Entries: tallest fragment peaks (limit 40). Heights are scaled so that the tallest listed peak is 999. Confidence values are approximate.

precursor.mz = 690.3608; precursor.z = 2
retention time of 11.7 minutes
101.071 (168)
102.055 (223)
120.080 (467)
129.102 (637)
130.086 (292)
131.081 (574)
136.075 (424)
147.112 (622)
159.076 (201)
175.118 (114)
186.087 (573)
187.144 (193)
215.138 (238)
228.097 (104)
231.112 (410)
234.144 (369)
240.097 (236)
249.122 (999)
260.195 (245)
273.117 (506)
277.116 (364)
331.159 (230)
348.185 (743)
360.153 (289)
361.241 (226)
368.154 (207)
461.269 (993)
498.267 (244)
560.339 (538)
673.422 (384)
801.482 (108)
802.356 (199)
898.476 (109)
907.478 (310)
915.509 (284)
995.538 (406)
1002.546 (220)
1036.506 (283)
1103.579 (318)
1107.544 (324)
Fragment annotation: y1 147.11; y2 234.14; y3 348.19; y4 461.27; y5 560.34; y6 673.42; y7 801.48; y8 915.51; y9 1002.55; b2 277.12; y1-18 129.10; y1-17 130.09; y3-17 331.16; b3-18 360.15; a1 102.06; a2 249.12; immonium Q 101.07; immonium F 120.08
Candidate peptides:
1) EFTSNQLVINSK, 99%
Calculated monoisotopic mass: 1378.7092 Da
Intensity explained: 55%
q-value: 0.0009
From protein: E3 ubiquitin-protein ligase listerin (rnf160, Q555H8)
Location: 966-977
Measured neutral mass: 1378.707 Da
Order not fixed by the main ion series: E1-F2

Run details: Species listed for the study: Dictyostelium discoideum and Salmonella enterica subsp. enterica serovar Typhimurium str. 14028S. Experimental condition: fraction: gel slice 2. The digest was prepared with trypsin. Data were collected with HCD fragmentation on Q Exactive.